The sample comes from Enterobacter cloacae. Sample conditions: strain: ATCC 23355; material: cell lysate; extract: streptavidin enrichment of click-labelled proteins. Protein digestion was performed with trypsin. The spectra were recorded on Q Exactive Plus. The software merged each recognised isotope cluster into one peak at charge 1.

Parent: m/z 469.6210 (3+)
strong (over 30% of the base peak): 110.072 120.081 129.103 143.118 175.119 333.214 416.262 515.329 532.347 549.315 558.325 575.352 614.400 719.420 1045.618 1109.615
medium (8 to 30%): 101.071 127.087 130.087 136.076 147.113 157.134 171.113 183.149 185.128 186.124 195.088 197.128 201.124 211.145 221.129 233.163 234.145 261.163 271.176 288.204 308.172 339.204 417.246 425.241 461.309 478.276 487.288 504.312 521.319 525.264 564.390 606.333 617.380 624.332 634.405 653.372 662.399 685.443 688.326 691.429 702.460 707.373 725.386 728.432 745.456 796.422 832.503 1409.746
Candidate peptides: {"GLGHLALGLAK(carb)VSK": "90%"}
PTMs: carbamylation on K11
Elemental formula: C63H111N19O17
Share of listed intensity explained: 42%
Bond coverage: 10 of 13
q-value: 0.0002
Residues whose order the peaks leave open: G1-L2, G3-L5
Matched peaks:
- y1-H2O, 129.103
- b8, 719.420
- a2, 143.118
- y5, 575.352
- b6, 549.315
- y3, 333.214
- y5-NH3, 558.325
- immonium H, 110.072
- y2, 234.145
- a7, 634.405
- y7, 745.456
- y4, 504.312
- b2, 171.113
- a6, 521.319
- b7, 662.399
- y1, 147.113
- internal LGH, 308.172
- b5, 478.276
- y4-NH3, 487.288
- y7-NH3, 728.432
- b9, 832.503
- y1-NH3, 130.087
- a8, 691.429